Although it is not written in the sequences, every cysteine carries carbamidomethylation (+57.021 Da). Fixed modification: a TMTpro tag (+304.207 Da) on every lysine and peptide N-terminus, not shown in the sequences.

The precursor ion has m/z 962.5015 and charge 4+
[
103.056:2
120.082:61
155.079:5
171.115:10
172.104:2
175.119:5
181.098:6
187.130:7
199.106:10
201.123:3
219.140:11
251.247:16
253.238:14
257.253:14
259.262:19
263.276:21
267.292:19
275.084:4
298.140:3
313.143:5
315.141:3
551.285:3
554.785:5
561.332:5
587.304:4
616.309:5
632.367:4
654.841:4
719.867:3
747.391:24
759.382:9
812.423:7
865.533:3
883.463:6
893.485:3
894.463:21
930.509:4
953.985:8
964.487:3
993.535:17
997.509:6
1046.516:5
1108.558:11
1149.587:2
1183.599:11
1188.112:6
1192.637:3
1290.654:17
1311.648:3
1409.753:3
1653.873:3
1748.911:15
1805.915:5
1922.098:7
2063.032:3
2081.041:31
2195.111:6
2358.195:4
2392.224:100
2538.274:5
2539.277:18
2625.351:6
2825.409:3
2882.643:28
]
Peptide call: QQADFVDLSFPTISSTGPNGAIIHYAPVPETNR, 99%
Monoisotopic mass: 3845.9549 Da
Share of listed intensity explained: 62%
Cleavages seen: 21 of 32
Organism: Cricetulus griseus
Order not fixed by the main ion series: Q1-Q2, L8-S9, P11-I13, N19-A21, P27-V28, P29-N32
Peak assignments:
175.119  y1
616.309  y5
812.423  y7
883.463  y8
1046.516  y9
1183.599  y10
1409.753  y12
551.285  y15^3
1748.911  y16
1805.915  y17
953.985  y18^2
997.509  y19^2
2081.041  y20
2392.224  y23
2539.277  y24
561.332  b2
632.367  b3
747.391  b4
894.463  b5
993.535  b6
1108.558  b7
2063.032  y20-H2O
1188.112  y23-NH3^2
1290.654  b9-H2O
181.098  internal PT-H2O
199.106  internal PT
201.123  internal LS
587.304  internal PTISST
120.082  immonium F

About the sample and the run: Sample: Cricetulus griseus. The sample: run type: fraction series; strain: CHO-K1 GS; material: cells; extract: tryptic peptides, high pH reversed-phase fraction; fraction: fraction 3. Enzymatic digestion was performed using trypsin. The peptides were measured on timsTOF Pro.